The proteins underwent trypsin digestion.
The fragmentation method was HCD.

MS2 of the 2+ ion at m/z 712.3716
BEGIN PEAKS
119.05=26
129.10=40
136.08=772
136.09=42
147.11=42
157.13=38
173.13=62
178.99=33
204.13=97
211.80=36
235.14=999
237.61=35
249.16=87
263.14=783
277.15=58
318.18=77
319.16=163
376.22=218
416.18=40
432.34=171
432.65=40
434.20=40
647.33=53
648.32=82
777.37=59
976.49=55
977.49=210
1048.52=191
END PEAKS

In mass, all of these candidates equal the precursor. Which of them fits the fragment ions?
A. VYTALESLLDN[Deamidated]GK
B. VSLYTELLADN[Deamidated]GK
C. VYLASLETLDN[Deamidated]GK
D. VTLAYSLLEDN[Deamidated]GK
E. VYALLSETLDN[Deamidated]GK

C (VYLASLETLDN[Deamidated]GK). Matched b and y ions by option: 4 for A, 3 for B, 9 for C, 3 for D and 7 for E.

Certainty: almost certain, 99%
Peak assignments:
mz,ion
147.11,y1
204.13,y2
319.16,y3
648.32,y6
777.37,y7
977.49,y9
1048.52,y10
263.14,b2
376.22,b3
129.10,y1-H2O
416.18,y4-H2O
235.14,a2
249.16,YL-CO internal
277.15,YL internal
136.08,imm. Y